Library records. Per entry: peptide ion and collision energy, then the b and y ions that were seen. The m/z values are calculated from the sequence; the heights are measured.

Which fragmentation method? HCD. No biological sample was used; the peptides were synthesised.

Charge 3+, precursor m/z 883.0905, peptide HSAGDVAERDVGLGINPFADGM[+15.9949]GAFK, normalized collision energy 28
147.1128 17 y1
225.0982 80 b2
294.1812 21 y2
296.1353 7 b3
422.2398 9 y4
468.1837 14 b5
528.7446 18 y10²⁺
569.2678 8 b11²⁺
585.7661 11 y11²⁺
597.7785 8 b12²⁺
626.2966 37 y6
654.3206 23 b13²⁺
682.8313 36 b14²⁺
739.3734 44 b15²⁺
741.3236 22 y7
796.3948 100 b16²⁺
812.3607 11 y8
1011.4874 15 b20²⁺
1056.4819 37 y10
1170.5248 24 y11
1176.5681 13 y23²⁺
1177.5452 19 b24²⁺
1212.0867 36 y24²⁺
1255.6027 42 y25²⁺

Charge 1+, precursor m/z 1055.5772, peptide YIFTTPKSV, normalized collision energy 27
277.1547 7 b2
333.2133 4 y3
424.2231 4 b3
430.2660 100 y4
525.2708 3 b4
531.3137 14 y5
626.3184 9 b5
632.3614 11 y6
779.4298 19 y7
851.4662 4 b7
892.5139 2 y8
938.4982 19 b8

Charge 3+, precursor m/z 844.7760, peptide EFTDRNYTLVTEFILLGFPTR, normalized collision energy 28
175.1190 9 y1
277.1183 4 b2
373.2194 13 y3
378.1660 5 b3
520.2878 27 y4
570.7697 7 b9²⁺
577.3093 100 y5
620.3038 11 b10²⁺
670.8277 4 b11²⁺
690.3933 38 y6
735.3490 22 b12²⁺
803.4774 33 y7
808.8832 19 b13²⁺
865.4252 6 b14²⁺
916.5615 13 y8
921.9673 3 b15²⁺
1027.4480 6 b8
1063.6299 8 y9
1140.5320 12 b9
1192.6725 4 y10
1239.6005 12 b10
1293.7201 5 y11
1469.6907 5 b12
1616.7592 4 b13

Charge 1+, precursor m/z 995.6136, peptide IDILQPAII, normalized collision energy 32
229.1183 23 b2
245.1860 24 y2
342.2024 100 b3
413.2758 68 y4
455.2864 24 b4
541.3344 5 y5
583.3450 15 b5
680.3978 2 b6
751.4349 8 b7
864.5189 4 b8

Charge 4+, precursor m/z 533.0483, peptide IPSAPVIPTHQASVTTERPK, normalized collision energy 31
147.1128 9 y1
211.1441 13 b2
244.1656 4 y2
298.1761 4 b3
315.6821 9 y5²⁺
366.2060 20 y6²⁺
369.2133 13 b4
400.2667 6 y3
415.7402 2 y7²⁺
418.5581 3 y11³⁺
452.2406 29 y12³⁺
459.2562 3 y8²⁺
466.2660 5 b5
484.5916 13 y13³⁺
494.7747 2 y9²⁺
507.2926 2 b10²⁺
522.2863 3 y14³⁺
529.3093 21 y4
558.8040 4 y10²⁺
565.3344 38 b6
571.3218 3 b11²⁺
587.6600 30 y16³⁺
606.8404 3 b12²⁺
611.3390 5 y17³⁺
627.3335 19 y11²⁺
629.3425 1 b18³⁺
630.3569 52 y5
640.3497 2 y18³⁺
650.3564 4 b13²⁺
672.7006 4 y19³⁺
677.8573 7 y12²⁺
726.3837 100 y13²⁺
731.4046 43 y6
782.9257 30 y14²⁺
830.4730 6 y7
832.4600 8 y15²⁺
880.9863 21 y16²⁺
916.5049 5 y17²⁺
917.5051 16 y8
960.0209 5 y18²⁺
988.5422 13 y9
1013.5778 2 b10
1116.6007 7 y10
1451.7601 3 y13

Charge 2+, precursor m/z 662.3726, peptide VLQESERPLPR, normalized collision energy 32
175.1190 61 y1
213.1598 42 b2
272.1717 43 y2
319.7085 66 y5²⁺
341.2183 22 b3
384.2298 7 y6²⁺
427.7458 79 y7²⁺
470.2609 10 b4
482.3085 100 y4
492.2671 15 y8²⁺
526.7904 5 b9²⁺
556.2964 34 y9²⁺
557.2930 5 b5
612.8384 28 y10²⁺
638.4097 45 y5
686.3356 11 b6
842.4366 48 b7
854.4843 9 y7
983.5269 8 y8
1052.5735 40 b9
1111.5854 10 y9
1149.6262 21 b10